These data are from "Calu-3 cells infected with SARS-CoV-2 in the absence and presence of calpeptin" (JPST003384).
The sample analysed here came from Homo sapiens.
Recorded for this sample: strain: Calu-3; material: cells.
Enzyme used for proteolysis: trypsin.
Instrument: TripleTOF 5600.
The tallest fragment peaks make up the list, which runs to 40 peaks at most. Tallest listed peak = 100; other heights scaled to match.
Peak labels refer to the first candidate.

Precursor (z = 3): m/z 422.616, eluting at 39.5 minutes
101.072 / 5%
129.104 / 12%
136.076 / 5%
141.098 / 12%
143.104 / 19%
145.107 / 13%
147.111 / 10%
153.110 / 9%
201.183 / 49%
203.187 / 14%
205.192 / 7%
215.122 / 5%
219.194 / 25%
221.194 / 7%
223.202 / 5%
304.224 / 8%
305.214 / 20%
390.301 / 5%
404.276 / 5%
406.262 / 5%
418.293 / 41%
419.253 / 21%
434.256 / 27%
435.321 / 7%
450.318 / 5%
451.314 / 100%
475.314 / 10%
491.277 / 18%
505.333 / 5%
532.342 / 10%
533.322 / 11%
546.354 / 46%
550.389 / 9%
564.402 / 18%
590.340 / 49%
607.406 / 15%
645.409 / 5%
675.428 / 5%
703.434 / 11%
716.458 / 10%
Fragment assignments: y1 +K[iTRAQ8plex] = 451.314, y2 +V = 550.389, y3 +G = 607.406, b1 +[iTRAQ8plex]-I = 418.293, b2 +G = 475.314, b3 +A = 546.354, b5 +LG = 716.458, a1 = 390.301, intact tag = 305.214
Possible peptides:
1. [iTRAQ8plex]-IGALGVK[iTRAQ8plex]: confident
PTMs: an iTRAQ 8-plex tag on the N-terminus and an iTRAQ 8-plex tag on K7 | Molecular formula: C44[13C]14H104N14[15N]2O14 | Calculated monoisotopic mass: 1264.8328 Da | Matched intensity: 39% | Bond coverage: 6 of 6 | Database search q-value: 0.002 | Protein match: Uncharacterized protein KIAA1755 (KIAA1755, Q5JYT7) | Position in protein: 566-572 | Neutral mass: 1264.826 Da | Order not fixed by the main ion series: none